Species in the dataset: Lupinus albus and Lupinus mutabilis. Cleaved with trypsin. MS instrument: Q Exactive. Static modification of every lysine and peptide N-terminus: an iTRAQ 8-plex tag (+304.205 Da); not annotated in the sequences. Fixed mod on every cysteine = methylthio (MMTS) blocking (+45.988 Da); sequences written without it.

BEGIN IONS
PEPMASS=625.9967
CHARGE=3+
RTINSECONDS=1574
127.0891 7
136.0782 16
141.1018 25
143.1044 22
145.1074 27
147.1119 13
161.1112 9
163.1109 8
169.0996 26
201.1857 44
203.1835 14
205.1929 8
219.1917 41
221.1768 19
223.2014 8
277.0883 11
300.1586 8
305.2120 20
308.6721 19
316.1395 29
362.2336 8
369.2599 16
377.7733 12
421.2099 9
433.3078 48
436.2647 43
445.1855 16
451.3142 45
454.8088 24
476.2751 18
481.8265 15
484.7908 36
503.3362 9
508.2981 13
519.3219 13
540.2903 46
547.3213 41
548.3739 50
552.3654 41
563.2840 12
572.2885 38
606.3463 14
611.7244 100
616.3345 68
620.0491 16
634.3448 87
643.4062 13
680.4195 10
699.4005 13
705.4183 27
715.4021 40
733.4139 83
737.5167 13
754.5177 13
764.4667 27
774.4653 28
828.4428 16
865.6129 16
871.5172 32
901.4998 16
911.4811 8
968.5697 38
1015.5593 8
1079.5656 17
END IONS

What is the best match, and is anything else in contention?
- GNASVPAM(ox)EM(ox)TK 99%

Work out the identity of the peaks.
451.31 y1 | 552.37 y2 | 699.40 y3 | 828.44 y4 | 572.29 y7++ | 362.23 b1 | 476.28 b2 | 634.34 b4 | 733.41 b5 | 901.50 b7 | 433.31 y1-H2O | 911.48 y5-CH4SO | 1079.57 y7-CH4SO | 540.29 y7-CH4SO++ | 563.28 y7-H2O++ | 616.33 b4-H2O | 715.40 b5-H2O | 519.32 a3 | 606.35 a4 | 705.42 a5 | 305.21 tag ion

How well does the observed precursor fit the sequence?
The expected m/z is 625.9970, making the error -0.5 ppm.

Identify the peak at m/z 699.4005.
That peak, m/z 699.4005, is y3: the last 3 residues (MTK), charge 1+.

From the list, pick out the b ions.
b1, b2, b4, b5 and b7.